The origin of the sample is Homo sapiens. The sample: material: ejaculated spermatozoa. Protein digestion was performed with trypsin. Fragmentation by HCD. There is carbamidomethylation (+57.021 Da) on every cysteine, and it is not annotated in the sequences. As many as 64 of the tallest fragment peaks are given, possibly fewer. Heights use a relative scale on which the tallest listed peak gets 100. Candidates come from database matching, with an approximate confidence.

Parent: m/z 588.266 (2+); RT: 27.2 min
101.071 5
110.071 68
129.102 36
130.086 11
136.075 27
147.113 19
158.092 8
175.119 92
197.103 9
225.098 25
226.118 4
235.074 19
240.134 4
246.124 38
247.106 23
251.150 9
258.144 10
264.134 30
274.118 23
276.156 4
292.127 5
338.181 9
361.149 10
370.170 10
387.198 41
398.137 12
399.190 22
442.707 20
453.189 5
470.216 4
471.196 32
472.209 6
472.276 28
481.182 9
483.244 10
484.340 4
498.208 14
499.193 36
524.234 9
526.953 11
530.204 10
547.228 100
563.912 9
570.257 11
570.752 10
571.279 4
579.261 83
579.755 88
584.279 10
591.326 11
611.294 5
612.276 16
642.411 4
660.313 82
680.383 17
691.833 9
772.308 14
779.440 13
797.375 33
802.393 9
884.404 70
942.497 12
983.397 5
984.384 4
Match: QYSHLCPDR [99%]
PTMs: only the fixed ones
Monoisotopic mass: 1174.5189 Da
Explained intensity: 71%
From protein: Dynein regulatory complex subunit 7 (DRC7, Q8IY82)
Order not shown by the fragments: P7-D8
Marked peaks: {"a1": 101.071, "immonium H": 110.071, "immonium Y": 136.075, "y1-NH3": 158.092, "y1": 175.119, "SH-CO internal": 197.103, "SH internal": 225.098, "HL internal": 251.150, "a2": 264.134, "y4^2+": 274.118, "b2": 292.127, "SHL internal": 338.181, "b3-H2O": 361.149, "y3-NH3": 370.170, "y3": 387.198, "y6^2+": 399.190, "y7^2+": 442.707, "b4-H2O": 498.208, "b4-NH3": 499.193, "y8^2+": 524.234, "y4-NH3": 530.204, "y4": 547.228, "prec-H2O^2+": 579.261, "prec-NH3^2+": 579.755, "b5-H2O": 611.294, "b5-NH3": 612.276, "y5": 660.313, "b6-NH3": 772.308, "y6": 797.375, "y7": 884.404, "b8-H2O": 983.397, "b8-NH3": 984.384}
Probably mixed in: M[+15.9949]SYVAHPVEK, 2+, precursor 588.79. Ions: y1 147.113, b2 235.074, y2 276.156, b3 398.137, y4 472.276, y7 779.440, y8 942.497